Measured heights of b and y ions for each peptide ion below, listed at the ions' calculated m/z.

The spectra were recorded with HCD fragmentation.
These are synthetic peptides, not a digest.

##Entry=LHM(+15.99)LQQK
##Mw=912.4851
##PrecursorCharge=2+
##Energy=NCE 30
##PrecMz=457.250
        mz  intensity Annotation
================================
   147.113        170        y1+
   251.150        630        b2+
   275.171         60        y2+
   398.186         70        b3+
   400.708       1000       y6++
   511.270         50        b4+
   516.314        130        y4+
   639.328        140        b5+
   663.349        470        y5+
   767.387         40        b6+
   800.408         40        y6+